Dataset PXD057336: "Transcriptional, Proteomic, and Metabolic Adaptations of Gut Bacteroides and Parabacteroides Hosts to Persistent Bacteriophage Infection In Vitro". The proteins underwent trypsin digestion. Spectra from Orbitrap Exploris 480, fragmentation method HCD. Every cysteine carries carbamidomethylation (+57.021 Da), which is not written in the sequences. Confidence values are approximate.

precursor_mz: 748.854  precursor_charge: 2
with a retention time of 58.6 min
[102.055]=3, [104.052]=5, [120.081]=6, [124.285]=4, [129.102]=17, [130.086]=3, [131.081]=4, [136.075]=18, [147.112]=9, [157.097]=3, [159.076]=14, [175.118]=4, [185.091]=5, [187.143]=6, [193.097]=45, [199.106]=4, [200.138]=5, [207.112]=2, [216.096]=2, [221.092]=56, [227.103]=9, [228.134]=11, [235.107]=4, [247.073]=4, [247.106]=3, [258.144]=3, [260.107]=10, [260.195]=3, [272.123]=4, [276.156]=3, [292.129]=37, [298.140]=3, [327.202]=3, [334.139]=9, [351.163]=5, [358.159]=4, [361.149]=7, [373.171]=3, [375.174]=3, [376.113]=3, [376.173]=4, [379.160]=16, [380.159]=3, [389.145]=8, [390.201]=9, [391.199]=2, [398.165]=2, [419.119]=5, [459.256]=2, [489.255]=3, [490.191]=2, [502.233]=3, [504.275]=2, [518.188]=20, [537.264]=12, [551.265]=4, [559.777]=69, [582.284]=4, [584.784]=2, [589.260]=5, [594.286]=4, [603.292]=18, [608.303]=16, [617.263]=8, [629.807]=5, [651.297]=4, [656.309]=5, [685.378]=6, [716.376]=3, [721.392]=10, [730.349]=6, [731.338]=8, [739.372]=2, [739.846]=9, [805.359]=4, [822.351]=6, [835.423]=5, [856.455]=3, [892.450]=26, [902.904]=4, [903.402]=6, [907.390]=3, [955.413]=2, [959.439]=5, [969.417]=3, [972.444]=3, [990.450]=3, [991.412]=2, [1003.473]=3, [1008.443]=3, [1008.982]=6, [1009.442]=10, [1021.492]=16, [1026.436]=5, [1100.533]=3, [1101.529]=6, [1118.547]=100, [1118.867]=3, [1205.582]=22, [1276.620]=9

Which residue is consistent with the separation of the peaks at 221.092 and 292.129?
It works out to 71.037, which fits alanine (A) (residue mass 71.037).

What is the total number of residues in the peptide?
Peptide length = 14 residues.

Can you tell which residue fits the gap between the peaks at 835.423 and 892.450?
With a residue mass of 57.021, glycine (G) matches the gap of 57.027.

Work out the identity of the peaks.
147.112 [y1 +K] | 276.156 [y2 +E] | 390.201 [y3 +N] | 537.264 [y4 +F] | 608.303 [y5 +A] | 721.392 [y6 +L] | 835.423 [y7 +N] | 892.450 [y8 +G] | 1021.492 [y9 +E] | 1118.547 [y10 +P] | 559.777 [y10++] | 1205.582 [y11 +S] | 603.292 [y11++] | 1276.620 [y12 +A] | 221.092 [b2 +GY] | 292.129 [b3 +A] | 379.160 [b4 +S] | 129.102 [y1-H2O] | 130.086 [y1-NH3] | 258.144 [y2-H2O] | 373.171 [y3-NH3] | 1003.473 [y9-H2O] | 1100.533 [y10-H2O] | 1101.529 [y10-NH3] | 551.265 [y10-NH3++] | 594.286 [y11-H2O++] | 629.807 [y12-H2O++] | 361.149 [b4-H2O] | 193.097 [a2] | 351.163 [a4] | 739.846 [precursor-H2O++] | 131.081 [int AS-CO] | 157.097 [int SP-CO] | 159.076 [int AS] | 185.091 [int SP] | 199.106 [int PE-CO] | 200.138 [int NL-CO] | 207.112 [int YA-CO] | 227.103 [int PE] | 228.134 [int NL] | 235.107 [int YA] | 398.165 [int PEGN] | 582.284 [int PEGNLA] | 102.055 [immonium E] | 120.081 [immonium F] | 136.075 [immonium Y]

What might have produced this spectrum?
GYASPEGNLAFNEK (almost certain, 99%)

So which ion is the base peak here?
The peak at m/z 1118.547 is the ion y10, which here means the last 10 residues (PEGNLAFNEK), charge 1+.

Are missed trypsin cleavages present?
None present.

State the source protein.
OmpA family protein (KHY35_17580, A0A943DSQ4, Bacteroides thetaiotaomicron), residues 315 to 328; it is shared, with other genes numbering 8.

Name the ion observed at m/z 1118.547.
m/z 1118.547 represents y10, namely the last 10 residues (PEGNLAFNEK), charge 1+.